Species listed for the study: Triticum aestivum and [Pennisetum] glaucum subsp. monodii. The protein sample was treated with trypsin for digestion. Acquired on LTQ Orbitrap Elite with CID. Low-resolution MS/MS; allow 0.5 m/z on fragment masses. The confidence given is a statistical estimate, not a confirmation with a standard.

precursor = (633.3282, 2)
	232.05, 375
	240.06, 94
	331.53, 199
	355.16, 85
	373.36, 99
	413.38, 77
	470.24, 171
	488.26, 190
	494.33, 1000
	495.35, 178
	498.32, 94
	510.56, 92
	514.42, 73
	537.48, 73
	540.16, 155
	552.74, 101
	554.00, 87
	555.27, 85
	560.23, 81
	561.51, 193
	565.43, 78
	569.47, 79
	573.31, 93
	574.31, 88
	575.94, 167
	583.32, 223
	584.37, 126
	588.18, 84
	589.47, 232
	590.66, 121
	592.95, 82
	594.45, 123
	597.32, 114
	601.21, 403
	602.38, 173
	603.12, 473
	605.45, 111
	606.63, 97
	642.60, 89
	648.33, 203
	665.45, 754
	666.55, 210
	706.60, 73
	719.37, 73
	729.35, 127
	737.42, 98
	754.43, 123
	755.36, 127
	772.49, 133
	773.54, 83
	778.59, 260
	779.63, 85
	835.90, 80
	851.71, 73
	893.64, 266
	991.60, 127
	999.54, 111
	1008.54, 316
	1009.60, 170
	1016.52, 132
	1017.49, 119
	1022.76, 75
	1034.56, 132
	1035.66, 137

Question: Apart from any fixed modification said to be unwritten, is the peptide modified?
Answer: Yes. To report: carbamylation on K7.

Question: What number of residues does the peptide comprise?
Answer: 11 residues in total.

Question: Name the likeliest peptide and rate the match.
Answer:
#1 GSIDDIK(+43.01)YVGR (confidence 90%)

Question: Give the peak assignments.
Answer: 494.33 y4, 665.45 y5, 601.21 b6, 232.05 y2, 1008.54 y8, 893.64 y7, 778.59 y6, 583.32 b6-H2O, 666.55 y5 isotope, 561.51 y9++, 488.26 b5, 495.35 y4 isotope, 602.38 b6 isotope, 470.24 b5-H2O, 1009.60 y8 isotope, 772.49 b7, 1016.52 b9-H2O, 1034.56 b9, 755.36 b7-NH3, 754.43 b7-H2O, 373.36 b4, 573.31 a6, 779.63 y6 isotope, 355.16 b4-H2O, 773.54 b7 isotope

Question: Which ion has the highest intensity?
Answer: What appears at m/z 494.33 is y4, namely the last 4 residues (YVGR), charge 1+.